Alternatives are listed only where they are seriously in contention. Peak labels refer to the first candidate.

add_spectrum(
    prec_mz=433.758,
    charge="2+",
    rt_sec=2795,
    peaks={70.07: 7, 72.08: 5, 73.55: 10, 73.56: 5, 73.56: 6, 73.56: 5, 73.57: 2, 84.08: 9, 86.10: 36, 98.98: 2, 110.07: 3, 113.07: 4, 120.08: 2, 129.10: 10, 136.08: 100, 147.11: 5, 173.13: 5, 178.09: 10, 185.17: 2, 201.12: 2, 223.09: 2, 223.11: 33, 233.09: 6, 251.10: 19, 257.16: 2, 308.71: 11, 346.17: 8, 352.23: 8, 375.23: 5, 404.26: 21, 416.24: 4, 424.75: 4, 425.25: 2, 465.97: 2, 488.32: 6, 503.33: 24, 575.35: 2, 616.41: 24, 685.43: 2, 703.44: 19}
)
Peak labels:
147.11	y1
404.26	y3
503.33	y4
616.41	y5
308.71	y5 2+
703.44	y6
352.23	y6 2+
251.10	b2
129.10	y1-H2O
685.43	y6-H2O
233.09	b2-H2O
346.17	b3-H2O
223.11	a2
424.75	prec-H2O 2+
425.25	prec-NH3 2+
173.13	SL-CO internal
201.12	SL internal
72.08	imm(V)
84.08	imm(K-NH3)
86.10	imm(L/I)
136.08	imm(Y)
Candidates:
* YSLVTRK	99%
Share of listed intensity explained: 82%
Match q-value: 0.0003
Order not shown by the fragments: T5-R6

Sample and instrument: Taxonomy: Nematostella vectensis. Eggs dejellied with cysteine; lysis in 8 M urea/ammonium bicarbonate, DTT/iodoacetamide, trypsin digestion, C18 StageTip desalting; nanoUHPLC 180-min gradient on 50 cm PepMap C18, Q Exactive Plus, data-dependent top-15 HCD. Peptides were produced with trypsin as the protease. Fragmentation method: HCD.